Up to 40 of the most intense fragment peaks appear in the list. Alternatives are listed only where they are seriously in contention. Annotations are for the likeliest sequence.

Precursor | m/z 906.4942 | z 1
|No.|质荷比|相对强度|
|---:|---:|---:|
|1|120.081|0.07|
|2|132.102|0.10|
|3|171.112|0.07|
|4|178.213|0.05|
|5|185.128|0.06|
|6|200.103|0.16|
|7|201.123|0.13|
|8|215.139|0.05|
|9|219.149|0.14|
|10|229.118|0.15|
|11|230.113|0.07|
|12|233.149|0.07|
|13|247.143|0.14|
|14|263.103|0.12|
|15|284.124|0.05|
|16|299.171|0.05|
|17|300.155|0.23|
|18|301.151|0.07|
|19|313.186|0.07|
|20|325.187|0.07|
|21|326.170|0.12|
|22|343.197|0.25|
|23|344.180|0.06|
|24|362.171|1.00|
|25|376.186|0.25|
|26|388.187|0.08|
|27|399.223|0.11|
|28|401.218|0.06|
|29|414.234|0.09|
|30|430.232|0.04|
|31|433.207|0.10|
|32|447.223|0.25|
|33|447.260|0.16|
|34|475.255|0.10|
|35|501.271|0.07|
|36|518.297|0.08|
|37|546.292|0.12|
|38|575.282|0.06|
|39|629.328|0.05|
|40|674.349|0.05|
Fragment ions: 132.102 (y1 +L); 233.149 (y2 +T); 247.143 (b2 +VF); 362.171 (b3 +D); 475.255 (b4 +L); 546.292 (b5 +A); 674.349 (b6 +Q); 215.139 (y2-H2O); 343.197 (y3-H2O); 414.234 (y4-H2O); 219.149 (a2); 447.260 (a4); 518.297 (a5); 300.155 (DLA internal); 301.151 (AQT internal); 313.186 (LAQ internal); 376.186 (FDL internal); 447.223 (FDLA internal); 120.081 (immonium F)
Call: VFDLAQTL - 99%
Precursor mass error: +1.2 ppm | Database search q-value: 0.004 | Protein: Guanine nucleotide exchange factor VAV3 (VAV3, Q9UKW4) | Protein's organism: Homo sapiens | Order not fixed by the main ion series: V1-F2

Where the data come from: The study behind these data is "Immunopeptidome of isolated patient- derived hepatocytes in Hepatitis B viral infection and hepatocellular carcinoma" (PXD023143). Derived from Homo sapiens. The sample: extract: HLA-I bound peptides (immunoprecipitation). Sample preparation did not include digestion with a protease. Measured on Orbitrap Fusion Lumos (HCD).